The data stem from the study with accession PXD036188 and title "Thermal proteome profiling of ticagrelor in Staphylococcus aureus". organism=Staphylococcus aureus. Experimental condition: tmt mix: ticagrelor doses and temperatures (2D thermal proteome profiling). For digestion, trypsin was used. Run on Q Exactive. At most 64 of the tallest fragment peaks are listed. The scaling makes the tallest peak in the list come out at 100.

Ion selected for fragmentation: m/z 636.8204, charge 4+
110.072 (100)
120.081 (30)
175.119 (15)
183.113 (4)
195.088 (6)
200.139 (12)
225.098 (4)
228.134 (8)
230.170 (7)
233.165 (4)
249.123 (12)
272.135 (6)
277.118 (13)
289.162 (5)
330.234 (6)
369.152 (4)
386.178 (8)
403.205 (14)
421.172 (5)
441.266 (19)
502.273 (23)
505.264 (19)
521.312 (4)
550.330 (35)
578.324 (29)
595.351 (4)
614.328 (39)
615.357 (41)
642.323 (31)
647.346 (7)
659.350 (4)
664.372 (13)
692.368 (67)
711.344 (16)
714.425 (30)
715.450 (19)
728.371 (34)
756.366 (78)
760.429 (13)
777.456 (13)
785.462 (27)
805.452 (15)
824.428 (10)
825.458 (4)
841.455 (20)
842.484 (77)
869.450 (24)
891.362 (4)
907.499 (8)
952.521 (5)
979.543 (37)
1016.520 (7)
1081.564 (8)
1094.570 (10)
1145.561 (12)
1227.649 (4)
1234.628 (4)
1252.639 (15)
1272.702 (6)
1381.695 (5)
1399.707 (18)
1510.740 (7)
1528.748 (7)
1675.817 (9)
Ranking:
- (+229.16)-QM(+15.99)HNIFEFGTDHGAVLVNNR (confident)
Modified residues: a TMT 6/10/11-plex tag on the N-terminus and oxidation on M2
Bond coverage: 17 of 19
Source protein: Tyrosine--tRNA ligase (tyrS, Q99TD5)
Species: Staphylococcus aureus
Precursor neutral mass: 2543.252 Da
Ions assigned: Imm-H 110.072; Imm-F 120.081; y1 175.119; internal HG 195.088; internal NI-CO 200.139; internal NI 228.134; intact tag 230.170; internal FE-CO 249.123; y2-NH3 272.135; internal FE 277.118; y2 289.162; a1 330.234; y3-NH3 386.178; y3 403.205; internal FGTD 421.172; b2-CH4SO 441.266; y4 502.273; b2 505.264; b3-CH4SO 578.324; a3 614.328; y5 615.357; b3 642.323; b4-CH4SO 692.368; y6 714.425; a4 728.371; b4 756.366; y7 785.462; b5-CH4SO 805.452; y8-NH3 825.458; a5 841.455; y8 842.484; b5 869.450; b6-CH4SO 952.521; y9 979.543; b6 1016.520; b7-CH4SO 1081.564; y10 1094.570; b7 1145.561; y12-H2O 1234.628; y12 1252.639; y13-H2O 1381.695; y13 1399.707; y14-H2O 1510.740; y14 1528.748; y15 1675.817